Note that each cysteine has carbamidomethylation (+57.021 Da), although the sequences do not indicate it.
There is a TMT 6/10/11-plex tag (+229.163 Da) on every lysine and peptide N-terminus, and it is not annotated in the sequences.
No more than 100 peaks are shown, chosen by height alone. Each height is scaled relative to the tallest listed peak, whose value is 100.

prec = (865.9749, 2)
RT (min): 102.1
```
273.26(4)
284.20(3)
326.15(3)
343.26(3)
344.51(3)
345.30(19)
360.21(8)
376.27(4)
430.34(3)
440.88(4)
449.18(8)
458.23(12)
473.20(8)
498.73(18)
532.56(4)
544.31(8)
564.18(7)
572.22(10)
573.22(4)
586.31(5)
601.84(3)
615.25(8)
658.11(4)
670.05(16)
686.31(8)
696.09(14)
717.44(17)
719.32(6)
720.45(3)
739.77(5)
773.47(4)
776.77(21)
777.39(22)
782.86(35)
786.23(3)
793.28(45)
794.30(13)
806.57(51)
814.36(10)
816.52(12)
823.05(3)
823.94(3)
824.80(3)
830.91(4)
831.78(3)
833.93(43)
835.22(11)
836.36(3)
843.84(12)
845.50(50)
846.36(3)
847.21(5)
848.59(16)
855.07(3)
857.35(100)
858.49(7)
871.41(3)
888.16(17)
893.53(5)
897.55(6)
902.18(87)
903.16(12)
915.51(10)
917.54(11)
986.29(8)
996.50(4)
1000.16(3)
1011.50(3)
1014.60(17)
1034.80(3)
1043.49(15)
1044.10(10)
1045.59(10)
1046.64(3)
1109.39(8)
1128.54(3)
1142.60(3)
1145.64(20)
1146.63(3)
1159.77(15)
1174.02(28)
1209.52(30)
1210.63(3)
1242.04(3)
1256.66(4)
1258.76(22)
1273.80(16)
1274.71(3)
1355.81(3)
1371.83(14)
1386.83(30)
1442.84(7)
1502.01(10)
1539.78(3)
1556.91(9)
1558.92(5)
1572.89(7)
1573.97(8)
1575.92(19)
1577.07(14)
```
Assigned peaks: 343.26: y3-NH3; 345.30: b1; 360.21: y3; 430.34: a2; 458.23: b2; 544.31: a3; 586.31: y5; 717.44: y6; 814.36: b5; 816.52: y7; 857.35: parent-H2O²⁺; 897.55: b6-H2O; 915.51: b6; 917.54: y8; 1014.60: b7; 1045.59: y9; 1046.64: y9+i; 1128.54: b8-NH3; 1142.60: y10-NH3; 1145.64: b8; 1146.63: b8+i; 1159.77: y10; 1256.66: y11-NH3; 1258.76: b9; 1273.80: y11; 1274.71: y11+i; 1371.83: b10; 1386.83: y12; 1442.84: b11; 1539.78: b12-NH3; 1556.91: b12
Potential peptides:
- DLNNQTVMIIANR (0.99)
Modifications: only the fixed ones
Formula: C70[13C]4H128N21[15N]O23S
Calculated mass: 1729.9348 Da
Precursor mass error: +0.3 ppm
Explained intensity: 33%
Bonds covered: 12 of 12
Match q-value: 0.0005
Organism: Paratrimastix pyriformis
Measured neutral mass: 1729.935 Da
Residues the ladder does not order: none

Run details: Sample species: Paratrimastix pyriformis. Experimental condition: material: cells; tmt channels: differential centrifugation subcellular fractions (LOPIT). Digestion: trypsin. Acquired on Orbitrap Fusion with CID. The fragment scans are low resolution (about ±0.5 m/z).